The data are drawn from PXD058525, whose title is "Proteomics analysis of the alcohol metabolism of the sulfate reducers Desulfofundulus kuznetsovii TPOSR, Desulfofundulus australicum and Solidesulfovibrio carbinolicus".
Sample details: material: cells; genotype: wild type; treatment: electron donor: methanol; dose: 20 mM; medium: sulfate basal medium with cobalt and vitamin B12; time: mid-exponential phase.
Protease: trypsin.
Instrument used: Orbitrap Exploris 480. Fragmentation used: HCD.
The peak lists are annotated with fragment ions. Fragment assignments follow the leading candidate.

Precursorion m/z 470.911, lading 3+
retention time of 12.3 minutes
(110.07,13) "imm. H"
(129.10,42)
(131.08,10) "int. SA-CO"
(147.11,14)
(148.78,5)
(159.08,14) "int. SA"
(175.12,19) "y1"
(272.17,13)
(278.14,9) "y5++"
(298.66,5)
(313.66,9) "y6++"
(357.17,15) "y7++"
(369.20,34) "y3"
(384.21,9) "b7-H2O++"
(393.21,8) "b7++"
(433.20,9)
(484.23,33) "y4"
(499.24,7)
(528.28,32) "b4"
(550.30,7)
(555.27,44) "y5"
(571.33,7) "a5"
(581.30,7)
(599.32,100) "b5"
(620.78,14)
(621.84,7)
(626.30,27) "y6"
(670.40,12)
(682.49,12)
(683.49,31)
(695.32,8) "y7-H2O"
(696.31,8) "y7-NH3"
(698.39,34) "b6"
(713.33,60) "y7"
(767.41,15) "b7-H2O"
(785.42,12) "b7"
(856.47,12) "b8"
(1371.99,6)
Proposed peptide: RLEEAVSAADGHR
Estimated confidence: almost certain
Modified residues: none | Backbone bonds with an ion: 8 of 12 | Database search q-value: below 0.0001 | From protein: Tfp pilus assembly protein PilF (C3Y92_11690, A0A4P6HLI1) | Protein positions: 99-111 | Order not shown by the fragments: R1-E4, G11-H12